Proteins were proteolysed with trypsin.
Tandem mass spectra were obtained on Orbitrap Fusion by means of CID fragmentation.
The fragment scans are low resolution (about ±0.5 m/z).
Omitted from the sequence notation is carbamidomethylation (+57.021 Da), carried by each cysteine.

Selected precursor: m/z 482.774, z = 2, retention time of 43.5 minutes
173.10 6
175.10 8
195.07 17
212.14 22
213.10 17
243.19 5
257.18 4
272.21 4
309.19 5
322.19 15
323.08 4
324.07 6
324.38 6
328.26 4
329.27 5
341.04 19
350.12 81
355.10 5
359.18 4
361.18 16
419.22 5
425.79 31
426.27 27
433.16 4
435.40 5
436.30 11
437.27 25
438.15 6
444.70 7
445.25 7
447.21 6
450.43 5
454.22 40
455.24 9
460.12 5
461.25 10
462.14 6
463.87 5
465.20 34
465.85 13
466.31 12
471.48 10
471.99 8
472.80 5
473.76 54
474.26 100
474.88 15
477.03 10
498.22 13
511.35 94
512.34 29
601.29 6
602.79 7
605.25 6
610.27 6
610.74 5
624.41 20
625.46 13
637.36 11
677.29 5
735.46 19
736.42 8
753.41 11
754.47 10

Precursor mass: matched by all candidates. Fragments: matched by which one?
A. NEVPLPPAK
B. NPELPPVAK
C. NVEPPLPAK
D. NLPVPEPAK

B: NPELPPVAK. Matched b and y ion counts: 2 for A, 7 for B, 1 for C and 2 for D.

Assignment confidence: 99%
Peaks accounted for:
mz,ion
511.35,y5
624.41,y6
753.41,y7
425.79,y8^2+
212.14,b2
341.04,b3
454.22,b4
735.46,y7-H2O
195.07,b2-NH3
324.07,b3-NH3
436.30,b4-H2O
437.27,b4-NH3
474.26,prec-H2O^2+
438.15,b4-NH3 isotope
455.24,b4 isotope
512.34,y5 isotope